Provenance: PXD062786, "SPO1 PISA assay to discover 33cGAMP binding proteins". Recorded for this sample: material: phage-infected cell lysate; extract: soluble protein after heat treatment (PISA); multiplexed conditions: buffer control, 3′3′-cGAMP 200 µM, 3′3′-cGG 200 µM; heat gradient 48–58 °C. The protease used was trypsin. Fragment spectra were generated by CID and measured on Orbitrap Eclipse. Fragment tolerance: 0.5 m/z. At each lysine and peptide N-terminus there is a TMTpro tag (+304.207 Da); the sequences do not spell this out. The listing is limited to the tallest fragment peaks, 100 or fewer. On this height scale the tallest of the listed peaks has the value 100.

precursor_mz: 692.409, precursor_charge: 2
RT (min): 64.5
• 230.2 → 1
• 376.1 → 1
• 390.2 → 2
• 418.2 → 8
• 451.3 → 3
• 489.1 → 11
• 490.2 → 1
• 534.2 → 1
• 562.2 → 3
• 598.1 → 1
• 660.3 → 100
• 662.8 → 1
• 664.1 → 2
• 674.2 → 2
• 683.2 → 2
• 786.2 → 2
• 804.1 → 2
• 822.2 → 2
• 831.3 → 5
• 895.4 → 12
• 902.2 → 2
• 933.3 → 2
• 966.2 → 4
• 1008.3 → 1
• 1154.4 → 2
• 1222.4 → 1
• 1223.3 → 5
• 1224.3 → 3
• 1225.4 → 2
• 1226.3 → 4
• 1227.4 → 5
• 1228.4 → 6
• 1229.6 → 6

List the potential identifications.
LAPAEM(ox)K
Estimated probability: 95%
Alternative assignments: none in contention

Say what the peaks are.
b1	418.2
y1	451.3
b2	489.1
b2 iso1	490.2
precursor-H2O^2	683.2
b5	786.2
y5	895.4
b6	933.3
y6	966.2

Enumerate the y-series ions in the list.
y1, y5 and y6.

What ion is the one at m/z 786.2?
m/z 786.2 corresponds to b5, i.e. the first 5 residues (LAPAE), charge 1+.

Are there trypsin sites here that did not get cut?
Zero.